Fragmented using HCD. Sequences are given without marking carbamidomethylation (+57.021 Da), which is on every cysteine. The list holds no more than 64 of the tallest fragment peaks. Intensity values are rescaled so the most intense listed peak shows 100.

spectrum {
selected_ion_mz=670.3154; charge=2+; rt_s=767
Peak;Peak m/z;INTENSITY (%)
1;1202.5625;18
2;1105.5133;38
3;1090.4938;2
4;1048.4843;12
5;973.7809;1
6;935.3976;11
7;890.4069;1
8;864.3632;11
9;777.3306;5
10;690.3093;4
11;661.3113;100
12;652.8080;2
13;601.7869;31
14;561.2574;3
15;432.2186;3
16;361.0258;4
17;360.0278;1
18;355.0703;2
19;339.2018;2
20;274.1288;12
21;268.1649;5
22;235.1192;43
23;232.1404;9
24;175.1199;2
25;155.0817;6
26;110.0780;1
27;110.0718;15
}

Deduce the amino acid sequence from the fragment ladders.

Precursor record: m/z 670.3154 | charge 2+ | neutral mass 1338.616 Da.

y ladder, starting at 19.018 for water plus a proton, read from the C-terminus:
y1 175.1199: +156.1021 = R
y2 232.1404: +57.0205 = G
y4 432.2186: +200.0782 = tentatively A + E, order unknown
y5 561.2574: +129.0388 = E
y6 690.3093: +129.0519 = E
y7 777.3306: +87.0213 = S
y8 864.3632: +87.0326 = S
y9 935.3976: +71.0344 = A
y10 1048.4843: +113.0867 = L/I
y11 1105.5133: +57.0290 = G
y12 1202.5625: +97.0492 = P
From the last y ion to the whole peptide (MH+): 137.06 = H

Combined: HPGLASSEE[gap 200.0782]GR. These steps give only the mass of each gap. I and L are not distinguished.

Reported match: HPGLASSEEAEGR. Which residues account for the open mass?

The gap of 200.0782 is AE, calculated 200.080.
Its calculated mass is 1338.616 Da, and the precursor gives 1338.616.

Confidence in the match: 99%
Peak labels:
| m/z | ion |
|---|---|
| 661.31 | prec-H2O(2+) |
| 235.12 | b2 |
| 1105.51 | y11 |
| 601.79 | y12(2+) |
| 1202.56 | y12 |
| 110.07 | immonium H |
| 274.13 | b3-H2O |
| 1048.48 | y10 |
| 935.40 | y9 |
| 864.36 | y8 |
| 232.14 | y2 |
| 155.08 | int PG |
| 777.33 | y7 |
| 268.16 | int PGL |
| 690.31 | y6 |
| 561.26 | y5 |
| 432.22 | y4 |
| 175.12 | y1 |
| 339.20 | int PGLA |
| 1090.49 | b11-H2O |
| 890.41 | b9-H2O |